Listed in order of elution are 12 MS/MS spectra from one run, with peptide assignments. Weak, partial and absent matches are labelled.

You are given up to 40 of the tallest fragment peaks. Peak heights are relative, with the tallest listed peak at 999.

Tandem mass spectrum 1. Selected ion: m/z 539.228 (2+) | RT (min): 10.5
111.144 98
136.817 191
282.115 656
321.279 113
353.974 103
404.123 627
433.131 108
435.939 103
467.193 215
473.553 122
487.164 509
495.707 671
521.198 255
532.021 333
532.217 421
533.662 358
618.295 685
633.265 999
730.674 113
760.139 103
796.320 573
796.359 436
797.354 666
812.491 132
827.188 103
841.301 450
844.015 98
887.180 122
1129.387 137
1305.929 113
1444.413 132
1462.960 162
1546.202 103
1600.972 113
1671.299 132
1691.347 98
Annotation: 532.217 y4 | 633.265 y5 | 796.320 y6 | 467.193 y7++ | 495.707 y8++ | 282.115 b3
First choice: SGHYTAY(ph)AK (confidence 0.99)
Molecular formula: C45H65N12O17P
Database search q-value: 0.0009
Measured neutral mass: 1076.441 Da
Order taken from the database: A6-K9

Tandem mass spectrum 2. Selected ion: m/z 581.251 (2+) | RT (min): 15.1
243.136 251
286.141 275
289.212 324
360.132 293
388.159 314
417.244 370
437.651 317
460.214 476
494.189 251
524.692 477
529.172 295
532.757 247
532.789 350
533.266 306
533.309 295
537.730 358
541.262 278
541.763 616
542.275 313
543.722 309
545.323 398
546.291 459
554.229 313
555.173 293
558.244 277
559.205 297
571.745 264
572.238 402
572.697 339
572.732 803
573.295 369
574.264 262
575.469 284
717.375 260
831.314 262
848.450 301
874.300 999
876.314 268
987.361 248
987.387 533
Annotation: 417.244 y3 | 546.291 y4 | 537.730 y7++ | 874.300 b6 | 437.651 b6++ | 987.387 b7 | 494.189 b7++ | 572.238 prec-H2O++ | 572.732 prec-NH3++
First choice: SRY(ph)EEELR (confidence 0.80); alternatively S(ph)RYEEELR (confidence 0.10)
Measured neutral mass: 1160.487 Da

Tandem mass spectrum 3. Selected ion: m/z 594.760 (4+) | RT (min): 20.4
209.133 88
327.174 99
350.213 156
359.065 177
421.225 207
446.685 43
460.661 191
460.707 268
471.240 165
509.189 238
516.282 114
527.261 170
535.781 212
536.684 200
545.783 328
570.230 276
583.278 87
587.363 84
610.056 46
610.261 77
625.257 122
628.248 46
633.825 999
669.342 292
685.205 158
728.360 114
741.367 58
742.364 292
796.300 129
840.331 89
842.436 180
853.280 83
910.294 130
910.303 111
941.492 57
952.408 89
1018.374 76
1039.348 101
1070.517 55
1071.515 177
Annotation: 941.492 y8 | 471.240 y8++ | 1070.517 y9 | 633.825 y11++ | 669.342 y12++ | 853.280 b6 | 910.294 b7 | 1039.348 b8 | 527.261 y9-NH3++
First choice: EHLDDY(ph)GEAPVETDGEHVKR (confidence 0.90)
Molecular formula: C97H147N28O40P
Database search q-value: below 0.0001
Measured neutral mass: 2375.011 Da
Order taken from the database: E1-Y6, P10-V11, T13-R20

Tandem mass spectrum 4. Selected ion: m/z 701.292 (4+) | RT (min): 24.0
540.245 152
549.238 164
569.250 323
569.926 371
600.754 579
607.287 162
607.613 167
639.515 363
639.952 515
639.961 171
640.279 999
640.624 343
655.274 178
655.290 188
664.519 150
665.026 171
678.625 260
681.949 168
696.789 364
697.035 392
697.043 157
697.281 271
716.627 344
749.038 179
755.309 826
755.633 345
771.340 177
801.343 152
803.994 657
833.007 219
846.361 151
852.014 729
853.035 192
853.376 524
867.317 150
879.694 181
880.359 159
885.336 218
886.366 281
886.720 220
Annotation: 600.754 y9++ | 853.376 y13++ | 569.250 y13+++ | 639.952 y15+++ | 716.627 y17+++ | 803.994 y19+++ | 833.007 y20+++ | 852.014 y21+++ | 664.519 y22++++ | 540.245 b5 | 655.274 b6 | 885.336 b8 | 867.317 b8-H2O | 696.789 prec-H2O++++ | 697.035 prec-NH3++++ | 697.043 prec-H2O++++ 13C | 697.281 prec-NH3++++ 13C
First choice: FTGSFDDDPDPHRDPY(ph)GEEVDRR (confidence 0.90)
Molecular formula: C116H165N34O46P
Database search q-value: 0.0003
Measured neutral mass: 2801.139 Da
Order taken from the database: P9-D10, P11-D14, P15-R23

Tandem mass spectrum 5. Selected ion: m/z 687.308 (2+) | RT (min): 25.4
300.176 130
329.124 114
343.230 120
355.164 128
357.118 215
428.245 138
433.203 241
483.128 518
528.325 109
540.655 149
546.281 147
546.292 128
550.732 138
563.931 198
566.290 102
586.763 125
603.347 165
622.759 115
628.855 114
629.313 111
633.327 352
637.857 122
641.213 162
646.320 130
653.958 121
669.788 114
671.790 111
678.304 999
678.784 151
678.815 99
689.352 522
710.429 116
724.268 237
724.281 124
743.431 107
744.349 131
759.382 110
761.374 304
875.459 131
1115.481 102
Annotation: 433.203 y3 | 546.292 y4 | 633.327 y5 | 761.374 y6 | 744.349 y6-NH3 | 550.732 y8-NH3++ | 483.128 b3-NH3 | 724.268 b5-NH3 | 678.304 prec-H2O++ | 678.784 prec-NH3++
First choice: QQY(ph)LQSIEER (confidence 0.90)
Molecular formula: C55H89N16O23P
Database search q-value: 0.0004
Measured neutral mass: 1372.601 Da
Order taken from the database: Q1-L4, E8-R10

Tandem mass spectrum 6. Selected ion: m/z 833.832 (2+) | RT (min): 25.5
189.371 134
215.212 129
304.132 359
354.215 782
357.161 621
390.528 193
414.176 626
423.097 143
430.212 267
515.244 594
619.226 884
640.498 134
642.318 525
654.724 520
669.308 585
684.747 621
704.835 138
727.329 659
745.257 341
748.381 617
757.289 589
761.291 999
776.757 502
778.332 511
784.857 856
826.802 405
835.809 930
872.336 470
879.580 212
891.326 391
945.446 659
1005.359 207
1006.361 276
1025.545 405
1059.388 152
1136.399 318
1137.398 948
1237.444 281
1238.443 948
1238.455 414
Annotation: 761.291 y5 | 1005.359 y7 | 1136.399 y8 | 1237.444 y9 | 619.226 y9++ | 684.747 y10++ | 430.212 b5 | 1238.455 y9 13C
First choice: GVAAMTMDEDY(ph)QQK (confidence 0.90)
Molecular formula: C65H104N17O28PS2
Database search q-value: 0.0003
Measured neutral mass: 1665.649 Da
Order taken from the database: G1-A4, D8-E9, D10-K14

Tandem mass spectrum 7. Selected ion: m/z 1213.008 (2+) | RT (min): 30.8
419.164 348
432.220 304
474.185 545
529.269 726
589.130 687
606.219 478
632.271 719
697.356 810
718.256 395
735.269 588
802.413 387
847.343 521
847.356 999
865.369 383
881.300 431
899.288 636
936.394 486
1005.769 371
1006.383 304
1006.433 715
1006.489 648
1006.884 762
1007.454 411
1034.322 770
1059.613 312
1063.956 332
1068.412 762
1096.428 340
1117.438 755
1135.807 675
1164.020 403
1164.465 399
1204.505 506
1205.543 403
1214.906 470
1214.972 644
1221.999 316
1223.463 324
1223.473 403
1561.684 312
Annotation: 432.220 y4 | 529.269 y5 | 697.356 y7 | 1006.433 y10 | 474.185 b5 | 847.356 b8 | 1223.463 b11 | 847.343 y8-NH3 | 1164.020 prec-H3PO4++ | 1204.505 prec-NH3++
First choice: SEGEAMEIC(cam)SEPVAAS(ph)PAPAGER (confidence 0.90)
Molecular formula: C95H154N27O41PS2
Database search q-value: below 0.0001
Measured neutral mass: 2424.001 Da
Order taken from the database: S1-A5, M6-I8, C9-E11, P12-V13, A14-S16, P17-A18, A20-R23

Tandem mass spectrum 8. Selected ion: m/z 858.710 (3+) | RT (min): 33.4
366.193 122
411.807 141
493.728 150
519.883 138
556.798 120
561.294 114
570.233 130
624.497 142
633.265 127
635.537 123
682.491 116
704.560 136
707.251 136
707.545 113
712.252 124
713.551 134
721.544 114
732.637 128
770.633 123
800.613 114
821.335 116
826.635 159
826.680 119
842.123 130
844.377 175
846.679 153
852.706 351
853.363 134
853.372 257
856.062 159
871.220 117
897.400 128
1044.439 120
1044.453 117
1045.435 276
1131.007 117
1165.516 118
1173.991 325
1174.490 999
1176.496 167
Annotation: 1044.439 y17++ | 1173.991 y20++ | 852.706 prec-H2O+++
First choice: VQSTAFFSGDQASTDKEEDY(ph)IR (confidence 0.35); alternatively VQSTAFFSGDQAS(ph)TDKEEDYIR (confidence 0.10); alternatively VQSTAFFSGDQAST(ph)DKEEDYIR (confidence 0.05); alternatively none of these (confidence 0.50)
Measured neutral mass: 2573.108 Da

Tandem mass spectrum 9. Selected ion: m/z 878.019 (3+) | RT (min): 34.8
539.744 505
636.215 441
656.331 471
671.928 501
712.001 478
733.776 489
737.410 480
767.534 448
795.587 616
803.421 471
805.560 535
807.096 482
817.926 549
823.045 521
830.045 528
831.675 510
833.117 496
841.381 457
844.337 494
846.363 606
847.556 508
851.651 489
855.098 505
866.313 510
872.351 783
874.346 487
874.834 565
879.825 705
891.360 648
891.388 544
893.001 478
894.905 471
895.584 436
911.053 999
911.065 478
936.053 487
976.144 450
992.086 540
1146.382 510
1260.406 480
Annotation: 539.744 b9++ | 872.351 prec-NH3+++
First choice: DIQRPDSEHGLS(ph)PDS(ph)ENFDWK (confidence 0.45); alternatively DIQRPDS(ph)EHGLS(ph)PDSENFDWK (confidence 0.15); alternatively none of these (confidence 0.40)
Measured neutral mass: 2631.035 Da

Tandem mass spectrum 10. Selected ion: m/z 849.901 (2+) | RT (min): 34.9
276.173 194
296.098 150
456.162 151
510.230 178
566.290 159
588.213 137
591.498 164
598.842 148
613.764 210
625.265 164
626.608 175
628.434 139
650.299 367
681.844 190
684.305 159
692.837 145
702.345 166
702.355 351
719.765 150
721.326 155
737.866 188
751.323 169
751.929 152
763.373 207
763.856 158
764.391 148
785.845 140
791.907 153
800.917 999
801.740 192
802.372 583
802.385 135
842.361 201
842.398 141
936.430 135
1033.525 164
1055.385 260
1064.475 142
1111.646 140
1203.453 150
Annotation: 650.299 y6 | 763.373 y7 | 702.355 y13++ | 785.845 y14++ | 296.098 b2 | 936.430 b8 | 800.917 prec-H3PO4++
First choice: KS(ph)PPTTMLLPAS(ph)PAK (confidence 0.85); alternatively none of these (confidence 0.15)
Molecular formula: C69H121N17O26P2S
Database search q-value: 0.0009
Measured neutral mass: 1697.787 Da
Order taken from the database: P3-L8, P10-K15

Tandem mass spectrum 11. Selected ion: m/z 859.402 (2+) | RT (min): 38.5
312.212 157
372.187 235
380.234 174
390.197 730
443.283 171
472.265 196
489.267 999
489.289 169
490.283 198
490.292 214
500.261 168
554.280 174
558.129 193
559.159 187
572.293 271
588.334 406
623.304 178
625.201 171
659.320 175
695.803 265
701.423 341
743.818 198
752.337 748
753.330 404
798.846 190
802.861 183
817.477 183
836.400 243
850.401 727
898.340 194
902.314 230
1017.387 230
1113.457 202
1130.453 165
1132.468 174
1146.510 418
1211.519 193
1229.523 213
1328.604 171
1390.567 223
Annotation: 390.197 y3 | 489.267 y4 | 588.334 y5 | 701.423 y6 | 1146.510 y9 | 1390.567 y11 | 695.803 y11++ | 752.337 y12++ | 802.861 y13++ | 572.293 b5 | 659.320 b6 | 1017.387 b8 | 1130.453 b9 | 1229.523 b10 | 1328.604 b11 | 372.187 y3-H2O | 743.818 y12-NH3++ | 554.280 b5-H2O | 1211.519 b10-H2O | 850.401 prec-H2O++
First choice: LTLDESY(ph)DLVVENK (confidence 0.99)
Molecular formula: C72H117N16O30P
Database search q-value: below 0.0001
Measured neutral mass: 1716.789 Da
Order taken from the database: D4-E5, Y7-D8, E12-K14

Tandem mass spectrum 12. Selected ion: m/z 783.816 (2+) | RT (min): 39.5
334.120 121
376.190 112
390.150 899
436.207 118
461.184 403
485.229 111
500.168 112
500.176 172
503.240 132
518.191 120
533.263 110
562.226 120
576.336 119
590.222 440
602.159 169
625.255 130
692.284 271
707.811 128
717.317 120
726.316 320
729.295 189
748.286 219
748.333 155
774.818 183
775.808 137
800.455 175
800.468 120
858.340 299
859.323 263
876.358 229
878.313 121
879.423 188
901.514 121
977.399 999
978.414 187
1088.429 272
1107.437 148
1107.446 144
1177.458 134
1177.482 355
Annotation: 500.176 y4 | 748.286 y6 | 876.358 y7 | 977.399 y8 | 1177.482 y10 | 390.150 b3 | 461.184 b4 | 590.222 b5 | 503.240 y5-H3PO4 | 858.340 y7-H2O | 859.323 y7-NH3 | 879.423 y8-H3PO4 | 1088.429 y9-H2O | 774.818 prec-H2O++
First choice: (pyro)-QFMAETQFTS(ph)GEK (confidence 0.95)
Molecular formula: C65H96N15O26PS
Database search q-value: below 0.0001
Measured neutral mass: 1565.617 Da
Order taken from the database: Q1-M3, F8-T9, S10-K13

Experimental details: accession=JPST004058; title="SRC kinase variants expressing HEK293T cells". Derived from Homo sapiens. Sample details: strain: HEK293T; material: cell lysate; extract: TiO2 phosphopeptide enrichment. Enzyme used for proteolysis: trypsin.